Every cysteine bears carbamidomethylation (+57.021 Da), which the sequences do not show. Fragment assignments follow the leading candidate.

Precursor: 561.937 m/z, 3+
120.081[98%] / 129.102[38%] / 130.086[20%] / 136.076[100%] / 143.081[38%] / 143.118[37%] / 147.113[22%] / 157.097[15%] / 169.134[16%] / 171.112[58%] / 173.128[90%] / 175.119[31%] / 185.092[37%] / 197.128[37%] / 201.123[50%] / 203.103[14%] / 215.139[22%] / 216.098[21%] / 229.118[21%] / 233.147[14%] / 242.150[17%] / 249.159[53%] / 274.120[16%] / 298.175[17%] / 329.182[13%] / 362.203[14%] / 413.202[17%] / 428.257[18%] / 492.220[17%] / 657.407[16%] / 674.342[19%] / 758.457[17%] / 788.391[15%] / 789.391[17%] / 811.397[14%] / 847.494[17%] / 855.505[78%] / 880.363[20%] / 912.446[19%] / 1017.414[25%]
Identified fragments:
129.102 y1-H2O
130.086 y1-NH3
143.081 b2
147.113 y1
201.123 y2-NH3
242.150 b3
492.220 y4
880.363 y7
1017.414 y8
Call: AAVPSIQHCLDNCAK
P(correct): 0.90
Formula: C69H114N22O23S2; Calculated mass: 1682.7869 Da; Backbone bonds with an ion: 6 of 14; Protein match: Phosphoglycerate kinase (pgk1, Q7ZV29); Organism: Danio rerio; Observed mass: 1682.789 Da

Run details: The specimen is from Danio rerio. The sample: material: whole larvae; time: 6 days post fertilization. The peptides come from proteins digested with trypsin. Acquisition instrument: Q Exactive.